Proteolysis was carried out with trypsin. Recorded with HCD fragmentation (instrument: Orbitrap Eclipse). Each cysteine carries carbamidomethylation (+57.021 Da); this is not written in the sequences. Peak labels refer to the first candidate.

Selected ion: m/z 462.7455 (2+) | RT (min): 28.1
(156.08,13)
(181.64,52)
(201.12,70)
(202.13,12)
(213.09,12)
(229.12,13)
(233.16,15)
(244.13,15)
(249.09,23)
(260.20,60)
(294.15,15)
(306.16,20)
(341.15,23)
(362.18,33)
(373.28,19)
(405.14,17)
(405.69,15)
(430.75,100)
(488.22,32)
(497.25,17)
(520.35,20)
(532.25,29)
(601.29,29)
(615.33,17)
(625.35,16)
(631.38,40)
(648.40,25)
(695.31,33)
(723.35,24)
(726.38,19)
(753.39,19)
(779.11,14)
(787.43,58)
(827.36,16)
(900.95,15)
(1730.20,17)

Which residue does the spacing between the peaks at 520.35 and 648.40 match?
The residue matching the gap of 128.05 is glutamine (Q), residue mass 128.06.

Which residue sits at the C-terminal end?
K, lysine.

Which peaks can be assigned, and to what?
* 260.20 = y2
* 373.28 = y3
* 520.35 = y4
* 648.40 = y5
* 405.14 = b3
* 631.38 = y5-NH3
* 213.09 = b2-CH4SO
* 341.15 = b3-CH4SO
* 601.29 = b5-CH4SO
* 249.09 = a2
* 430.75 = parent-CH4SO²⁺

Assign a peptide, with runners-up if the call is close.
M[Oxidation]EQFLLK
Estimated probability: 98%
Runners-up: nothing close